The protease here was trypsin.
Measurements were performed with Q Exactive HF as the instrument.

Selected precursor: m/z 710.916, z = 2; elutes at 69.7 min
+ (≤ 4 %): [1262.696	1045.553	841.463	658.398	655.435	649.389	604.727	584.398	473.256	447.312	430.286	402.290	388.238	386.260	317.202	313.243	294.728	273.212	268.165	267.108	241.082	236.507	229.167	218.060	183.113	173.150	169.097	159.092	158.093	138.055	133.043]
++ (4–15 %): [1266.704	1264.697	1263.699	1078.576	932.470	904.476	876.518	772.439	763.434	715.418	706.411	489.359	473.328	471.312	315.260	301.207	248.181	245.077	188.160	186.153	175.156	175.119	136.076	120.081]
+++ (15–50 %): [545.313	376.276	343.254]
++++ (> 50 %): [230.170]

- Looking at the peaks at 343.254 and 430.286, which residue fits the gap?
  That is a gap of 87.032, so it matches serine (S) (residue mass 87.032).

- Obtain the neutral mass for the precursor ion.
  In daltons, 1419.817, from (m/z − 1.00728) × 2.

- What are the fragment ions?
  imm(C(cam)) at 133.043, int(GC[+57.0215]) at 218.060, tag ion at 230.170, a1 at 315.260, b1 at 343.254, y1 at 376.276, a2 at 402.290, b2 at 430.286, y2 at 489.359, b3 at 545.313, y3 at 649.389, b4 at 658.398, y4 at 706.411, b5 at 715.418, y5 at 763.434, b6 at 772.439, y6 at 876.518, a7 at 904.476, b7 at 932.470, b8 at 1045.553, y8 at 1078.576

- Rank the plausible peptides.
  1. [+229.1629]-LSDLGGC[+57.0215]IK[+229.1629] (99%)

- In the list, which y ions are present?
  y1, y2, y3, y4, y5, y6 and y8.

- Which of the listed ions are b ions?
  b1, b2, b3, b4, b5, b6, b7 and b8.

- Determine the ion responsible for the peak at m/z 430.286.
  The ion b2 gives the peak at m/z 430.286; it corresponds to the first 2 residues (LS), charge 1+.

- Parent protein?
  Aldehyde dehydrogenase 1A1 (Aldh1a1, P24549), residues 120 to 128.